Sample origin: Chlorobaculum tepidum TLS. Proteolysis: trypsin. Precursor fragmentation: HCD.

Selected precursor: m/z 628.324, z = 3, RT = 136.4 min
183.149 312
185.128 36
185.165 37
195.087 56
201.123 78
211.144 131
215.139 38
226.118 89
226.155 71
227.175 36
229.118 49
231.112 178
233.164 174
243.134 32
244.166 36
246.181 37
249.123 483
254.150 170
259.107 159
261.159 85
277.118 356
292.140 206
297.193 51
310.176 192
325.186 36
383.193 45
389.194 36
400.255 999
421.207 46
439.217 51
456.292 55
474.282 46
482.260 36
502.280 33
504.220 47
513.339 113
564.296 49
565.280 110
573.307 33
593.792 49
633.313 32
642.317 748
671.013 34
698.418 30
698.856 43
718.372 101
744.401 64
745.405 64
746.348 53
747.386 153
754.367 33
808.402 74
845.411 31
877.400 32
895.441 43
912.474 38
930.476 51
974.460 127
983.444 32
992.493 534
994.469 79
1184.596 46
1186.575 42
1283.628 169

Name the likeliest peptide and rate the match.
EFIPLPGHPDELVEYK
Estimated confidence: 0.99

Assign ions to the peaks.
183.149 (internal-IP-CO); 195.087 (internal-GH); 201.123 (internal-VE-CO); 211.144 (internal-IP); 215.139 (internal-EL-CO); 229.118 (internal-VE); 233.164 (internal-FI-CO); 243.134 (internal-EL); 249.123 (a2); 259.107 (b2-H2O); 261.159 (internal-FI); 277.118 (b2); 292.140 (internal-PGH); 310.176 (y2); 389.194 (internal-PGHP); 421.207 (y3-H2O); 439.217 (y3); 502.280 (internal-PLPGH); 504.220 (internal-PGHPD); 565.280 (y9++); 593.792 (y10++); 633.313 (y11-H2O++); 642.317 (y11++); 698.856 (y12++); 747.386 (y13++); 895.441 (y7); 992.493 (y8); 1186.575 (y10); 1283.628 (y11)

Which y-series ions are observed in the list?
y2, y3, y7, y8, y9, y10, y11, y12 and y13.

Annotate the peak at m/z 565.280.
What appears at m/z 565.280 is y9++, namely the last 9 residues (HPDELVEYK), charge 2+.

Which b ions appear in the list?
b2.

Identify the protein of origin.
non-specific serine/threonine protein kinase (CT1526, Q8KC98), residues 890 to 905.